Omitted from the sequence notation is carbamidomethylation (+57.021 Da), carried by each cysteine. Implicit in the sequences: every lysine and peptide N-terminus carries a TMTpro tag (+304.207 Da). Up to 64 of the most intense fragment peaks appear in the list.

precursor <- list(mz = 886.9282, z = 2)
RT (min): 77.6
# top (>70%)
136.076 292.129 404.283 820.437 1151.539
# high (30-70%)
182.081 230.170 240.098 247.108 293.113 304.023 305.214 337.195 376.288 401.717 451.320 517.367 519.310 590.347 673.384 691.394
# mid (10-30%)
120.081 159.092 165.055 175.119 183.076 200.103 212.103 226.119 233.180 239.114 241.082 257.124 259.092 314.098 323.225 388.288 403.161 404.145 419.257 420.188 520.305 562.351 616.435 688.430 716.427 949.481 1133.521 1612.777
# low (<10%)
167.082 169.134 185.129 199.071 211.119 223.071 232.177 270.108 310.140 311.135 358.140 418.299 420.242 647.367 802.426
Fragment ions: 136.076: imm(Y), 182.081: y1, 185.129: int(LA), 200.103: int(AQ), 241.082: int(EE-18), 257.124: int(QQ), 259.092: int(EE), 292.129: y2-18, 293.113: y2-17, 305.214: whole tag, 310.140: y2, 376.288: a1, 404.283: b1, 420.188: y3-18, 519.310: b2, 562.351: a3, 590.347: b3, 673.384: b4-18, 691.394: b4, 802.426: b5-18, 820.437: b5, 949.481: b6, 1133.521: b8-18, 1151.539: b8
Proposed sequence: VDATEESDLAQQY
ID confidence: 0.99
Other candidates: none found
Bond coverage: 9 of 12
Protein: Protein disulfide-isomerase (P4hb, P04785)
Position in protein: 84-96
Neutral mass: 1771.842 Da
Order taken from the database: S7-D8, L9-Q11

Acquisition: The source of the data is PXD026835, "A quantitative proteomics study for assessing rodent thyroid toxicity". Species of origin: Rattus norvegicus. Conditions of this sample: strain: Wistar (RjHan:WI), male; material: liver; fraction: 2. Digestion of the proteins employed trypsin. Fragmentation by HCD; spectra measured on Q Exactive HF.